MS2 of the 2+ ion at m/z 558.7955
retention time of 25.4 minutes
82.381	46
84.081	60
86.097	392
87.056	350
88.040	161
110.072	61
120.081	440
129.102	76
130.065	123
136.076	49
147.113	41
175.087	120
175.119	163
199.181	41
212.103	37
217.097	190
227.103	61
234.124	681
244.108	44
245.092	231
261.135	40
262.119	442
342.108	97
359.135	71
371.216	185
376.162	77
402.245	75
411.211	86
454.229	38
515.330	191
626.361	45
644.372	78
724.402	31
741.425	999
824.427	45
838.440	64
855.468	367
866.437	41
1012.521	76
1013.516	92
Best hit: NFNPEINIR, probability 99%
Mods: none
Elemental formula: C49H77N15O15
Cleavages seen: 6 of 8
Protein: Saccharopine dehydrogenase (Cst_c17970, L7VPQ1)
Location: 181-189
Taxon: Thermoclostridium stercorarium
Neutral mass: 1115.576 Da
Stretches of unproven order: N1-F2, N7-I8
Assigned peaks:
175.119 → y1
402.245 → y3
515.330 → y4
644.372 → y5
741.425 → y6
371.216 → y6^2
855.468 → y7
262.119 → b2
376.162 → b3
626.361 → y5-18
724.402 → y6-17
838.440 → y7-17
244.108 → b2-18
245.092 → b2-17
359.135 → b3-17
87.056 → a1
234.124 → a2
212.103 → int NP
227.103 → int PE
454.229 → int NPEI
86.097 → L/I immonium
120.081 → F immonium

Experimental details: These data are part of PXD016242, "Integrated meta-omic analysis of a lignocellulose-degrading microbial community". Experimental condition: organism: SEM1b microbial consortium (Ruminiclostridium thermocellum, Coprothermobacter proteolyticus, Methanothermobacter thermautotrophicus and others); material: cells from culture; medium: spruce cellulose medium; time: 38 h. The proteins had been digested by trypsin. Mass spectrometer: Q Exactive. Fragmentation method: HCD.